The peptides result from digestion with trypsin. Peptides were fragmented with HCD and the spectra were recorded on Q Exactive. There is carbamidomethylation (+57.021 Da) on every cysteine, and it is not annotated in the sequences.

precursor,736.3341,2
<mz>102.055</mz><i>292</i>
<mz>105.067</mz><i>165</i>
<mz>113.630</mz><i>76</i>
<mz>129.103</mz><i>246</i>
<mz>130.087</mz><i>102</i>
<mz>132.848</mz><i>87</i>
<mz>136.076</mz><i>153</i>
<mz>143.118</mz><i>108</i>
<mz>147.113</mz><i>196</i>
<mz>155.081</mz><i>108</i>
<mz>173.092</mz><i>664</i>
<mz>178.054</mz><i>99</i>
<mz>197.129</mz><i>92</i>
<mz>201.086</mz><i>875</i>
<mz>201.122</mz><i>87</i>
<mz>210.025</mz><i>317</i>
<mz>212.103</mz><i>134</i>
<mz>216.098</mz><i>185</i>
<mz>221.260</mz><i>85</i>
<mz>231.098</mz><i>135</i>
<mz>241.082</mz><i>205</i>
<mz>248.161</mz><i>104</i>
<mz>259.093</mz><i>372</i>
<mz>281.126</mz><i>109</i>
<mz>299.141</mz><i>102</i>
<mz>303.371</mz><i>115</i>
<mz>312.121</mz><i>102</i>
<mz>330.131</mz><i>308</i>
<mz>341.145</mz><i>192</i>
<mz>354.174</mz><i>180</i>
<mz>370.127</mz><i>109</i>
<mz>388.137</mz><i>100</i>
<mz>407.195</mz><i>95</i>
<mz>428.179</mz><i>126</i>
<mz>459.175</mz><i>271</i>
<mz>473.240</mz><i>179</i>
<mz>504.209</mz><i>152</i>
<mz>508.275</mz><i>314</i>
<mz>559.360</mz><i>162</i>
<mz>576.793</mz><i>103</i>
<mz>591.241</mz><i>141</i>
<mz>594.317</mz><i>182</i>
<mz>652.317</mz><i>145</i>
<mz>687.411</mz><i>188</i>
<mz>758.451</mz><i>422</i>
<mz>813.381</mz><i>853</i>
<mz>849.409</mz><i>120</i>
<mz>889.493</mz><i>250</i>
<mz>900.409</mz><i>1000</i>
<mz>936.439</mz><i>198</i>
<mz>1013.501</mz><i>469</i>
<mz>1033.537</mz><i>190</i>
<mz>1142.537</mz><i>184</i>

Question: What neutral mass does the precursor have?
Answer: The expression (m/z − 1.00728) × 2 evaluates to 1470.654 Da.

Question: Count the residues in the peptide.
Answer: The peptide has 12 residues.

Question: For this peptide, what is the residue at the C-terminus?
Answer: Lysine [K].

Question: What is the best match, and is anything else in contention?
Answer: AEEEISPNEYYK (confidence 99%)

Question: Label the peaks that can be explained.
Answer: 147.113 is y1, 473.240 is y3, 813.381 is y6, 407.195 is y6^2, 900.409 is y7, 1013.501 is y8, 1142.537 is y9, 201.086 is b2, 330.131 is b3, 459.175 is b4, 129.103 is y1-18, 130.087 is y1-17, 312.121 is b3-18, 173.092 is a2, 201.122 is int IS, 212.103 is int PN, 231.098 is int EE-28, 241.082 is int EE-18, 259.093 is int EE, 341.145 is int PNE, 370.127 is int EEE-18, 388.137 is int EEE, 428.179 is int SPNE, 504.209 is int PNEY, 102.055 is E immonium, 136.076 is Y immonium